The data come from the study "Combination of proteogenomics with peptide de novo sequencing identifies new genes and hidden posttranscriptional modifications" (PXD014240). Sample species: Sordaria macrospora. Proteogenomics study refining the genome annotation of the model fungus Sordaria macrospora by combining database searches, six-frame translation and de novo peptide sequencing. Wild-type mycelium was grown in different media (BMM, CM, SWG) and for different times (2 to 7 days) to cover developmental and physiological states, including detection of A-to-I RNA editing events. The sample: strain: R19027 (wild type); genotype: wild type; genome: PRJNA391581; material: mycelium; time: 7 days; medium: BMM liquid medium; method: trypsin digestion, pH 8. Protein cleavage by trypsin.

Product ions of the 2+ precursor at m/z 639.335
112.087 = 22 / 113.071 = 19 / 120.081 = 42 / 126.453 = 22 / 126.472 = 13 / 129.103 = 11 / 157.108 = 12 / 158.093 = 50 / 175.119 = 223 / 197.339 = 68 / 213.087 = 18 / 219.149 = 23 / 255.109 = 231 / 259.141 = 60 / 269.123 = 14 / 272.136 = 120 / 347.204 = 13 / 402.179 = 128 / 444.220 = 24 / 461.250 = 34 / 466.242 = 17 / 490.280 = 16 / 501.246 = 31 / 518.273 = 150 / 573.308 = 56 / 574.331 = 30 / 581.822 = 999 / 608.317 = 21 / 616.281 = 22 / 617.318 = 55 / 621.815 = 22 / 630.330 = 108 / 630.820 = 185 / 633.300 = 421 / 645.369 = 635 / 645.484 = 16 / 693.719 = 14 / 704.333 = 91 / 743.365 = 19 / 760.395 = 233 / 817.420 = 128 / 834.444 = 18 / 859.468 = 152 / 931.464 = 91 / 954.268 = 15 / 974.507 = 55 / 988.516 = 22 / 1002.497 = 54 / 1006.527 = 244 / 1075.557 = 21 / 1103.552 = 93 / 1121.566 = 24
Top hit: DRFVDALNATR
Est. probability: 0.99
Explained intensity: 92%
From protein: Heat shock protein 60 (SMACR_02337, A0A8S8ZTK5)
Residues: 418-428
Protein's organism: Sordaria macrospora
Neutral mass: 1276.655 Da
Stretches of unproven order: none
Fragment ions: 581.822 (y10^2), 645.369 (y6), 633.300 (b5), 1006.527 (y9), 760.395 (y7), 255.109 (b2-17), 175.119 (y1), 630.820 (parent-17^2), 859.468 (y8), 518.273 (b4), 402.179 (b3-17), 817.420 (b7), 272.136 (b2), 630.330 (parent-18^2), 1103.552 (b10), 704.333 (b6), 931.464 (b8), 259.141 (y2-17), 573.308 (y10-17^2), 974.507 (a9), 1002.497 (b9), 158.093 (y1-17), 120.081 (Imm-F), 461.250 (y4), 501.246 (b4-17), 574.331 (y5), 444.220 (y4-17), 988.516 (y9-18), 112.087 (Imm-R-17), 1075.557 (a10), 743.365 (y7-17), 490.280 (a4), 347.204 (y3), 157.108 (y1-18)